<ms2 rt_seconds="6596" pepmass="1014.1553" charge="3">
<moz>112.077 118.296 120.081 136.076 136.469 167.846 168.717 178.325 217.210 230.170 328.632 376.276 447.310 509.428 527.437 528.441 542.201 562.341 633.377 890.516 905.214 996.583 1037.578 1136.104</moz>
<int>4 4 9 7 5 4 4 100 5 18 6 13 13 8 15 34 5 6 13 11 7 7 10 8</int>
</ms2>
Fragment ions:
- 376.276: y1 +K[+229.1629]
- 447.310: y2 +A
- 562.341: y3 +D
- 633.377: y4 +A
- 890.516: y7 +GSL
- 1037.578: y8 +F
- 120.081: Imm-F
- 230.170: tag ion
Sequences that fit:
1. [+42.0106]-MTDQENNNNISSNPFAALFGSLADAK[+229.1629] [0.60]
2. none of these [0.40]
Neutral mass: 3039.444 Da

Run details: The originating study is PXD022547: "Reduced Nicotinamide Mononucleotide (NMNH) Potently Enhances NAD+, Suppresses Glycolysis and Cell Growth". Derived from Homo sapiens. Proteolysis: trypsin. The mass spectrometer used was Orbitrap Fusion Lumos, with HCD as the fragmentation method.